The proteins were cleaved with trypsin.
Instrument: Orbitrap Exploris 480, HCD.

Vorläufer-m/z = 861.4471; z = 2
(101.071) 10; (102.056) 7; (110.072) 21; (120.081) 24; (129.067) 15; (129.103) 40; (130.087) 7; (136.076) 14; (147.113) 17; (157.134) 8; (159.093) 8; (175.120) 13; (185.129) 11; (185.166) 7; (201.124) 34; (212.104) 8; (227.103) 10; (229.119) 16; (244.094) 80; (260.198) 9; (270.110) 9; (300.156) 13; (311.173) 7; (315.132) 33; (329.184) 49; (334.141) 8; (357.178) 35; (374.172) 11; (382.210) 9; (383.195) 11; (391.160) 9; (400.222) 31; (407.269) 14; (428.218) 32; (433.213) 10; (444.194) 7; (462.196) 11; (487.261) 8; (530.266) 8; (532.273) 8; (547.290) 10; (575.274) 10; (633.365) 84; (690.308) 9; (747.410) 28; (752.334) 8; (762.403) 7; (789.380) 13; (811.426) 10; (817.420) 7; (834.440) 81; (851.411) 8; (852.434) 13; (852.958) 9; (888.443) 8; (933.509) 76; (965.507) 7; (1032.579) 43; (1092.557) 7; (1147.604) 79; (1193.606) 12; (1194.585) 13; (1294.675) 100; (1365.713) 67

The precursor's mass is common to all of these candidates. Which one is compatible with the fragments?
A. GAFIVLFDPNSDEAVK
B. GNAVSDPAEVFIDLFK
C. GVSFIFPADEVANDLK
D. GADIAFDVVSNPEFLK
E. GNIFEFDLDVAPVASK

Best fit: D
Matched fragment ions of the b and y series: 2 for A, 2 for B, 2 for C, 18 for D and 1 for E.

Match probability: 0.99
Fragment annotation:
147.113,y1
260.198,y2
407.269,y3
633.365,y5
747.410,y6
834.440,y7
933.509,y8
1032.579,y9
1147.604,y10
1294.675,y11
1365.713,y12
129.067,b2
244.094,b3
357.178,b4
428.218,b5
690.308,b7
789.380,b8
888.443,b9
129.103,y1-H2O
130.087,y1-NH3
817.420,y7-NH3
101.071,a2
329.184,a4
400.222,a5
852.434,p-H2O²⁺
157.134,IA-CO internal
185.129,IA internal
201.124,DI-CO internal
212.104,NP internal
227.103,PE internal
229.119,DI internal
300.156,ADI internal
334.141,AFD internal
374.172,PEF internal
433.213,AFDV internal
487.261,PEFL internal
102.056,Imm-E
120.081,Imm-F